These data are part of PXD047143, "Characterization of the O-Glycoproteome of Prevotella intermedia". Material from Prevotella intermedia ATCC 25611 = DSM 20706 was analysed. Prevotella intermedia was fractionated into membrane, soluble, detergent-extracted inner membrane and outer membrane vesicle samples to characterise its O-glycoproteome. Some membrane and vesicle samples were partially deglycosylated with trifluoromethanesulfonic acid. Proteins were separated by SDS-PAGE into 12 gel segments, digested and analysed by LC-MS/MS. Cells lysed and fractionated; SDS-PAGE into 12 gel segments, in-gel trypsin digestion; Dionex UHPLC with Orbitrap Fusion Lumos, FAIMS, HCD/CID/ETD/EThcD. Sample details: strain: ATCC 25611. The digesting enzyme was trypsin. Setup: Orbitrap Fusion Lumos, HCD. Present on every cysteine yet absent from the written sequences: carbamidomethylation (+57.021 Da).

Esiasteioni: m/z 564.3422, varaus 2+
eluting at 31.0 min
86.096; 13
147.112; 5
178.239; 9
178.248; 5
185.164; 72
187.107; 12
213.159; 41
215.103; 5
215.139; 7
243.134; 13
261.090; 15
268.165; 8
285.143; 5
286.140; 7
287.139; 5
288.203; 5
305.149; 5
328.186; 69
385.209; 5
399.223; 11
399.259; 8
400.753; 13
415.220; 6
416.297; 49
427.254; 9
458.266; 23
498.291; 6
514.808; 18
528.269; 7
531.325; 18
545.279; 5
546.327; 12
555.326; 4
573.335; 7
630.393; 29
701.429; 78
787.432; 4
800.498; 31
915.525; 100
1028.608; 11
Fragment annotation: 147.112: y(1), 416.297: y(3), 531.325: y(4), 630.393: y(5), 701.429: y(6), 800.498: y(7), 400.753: y(7)^2+, 915.525: y(8), 458.266: y(8)^2+, 1028.608: y(9), 514.808: y(9)^2+, 213.159: b(2), 328.186: b(3), 427.254: b(4), 498.291: b(5), 185.164: a(2), 399.259: a(4), 187.107: int(DV-CO), 215.103: int(DV), 286.140: int(DVA), 385.209: int(DVAV), 399.223: int(LDVA), 86.096: Imm-L/I
Ranking:
#1 VLDVAVDLRK	99%
PTMs: none
Elemental formula: C50H90N14O15
Theoretical neutral mass: 1126.6710 Da
Share of listed intensity explained: 84%
Cleavages seen: 8 of 9
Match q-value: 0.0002
Measured neutral mass: 1126.670 Da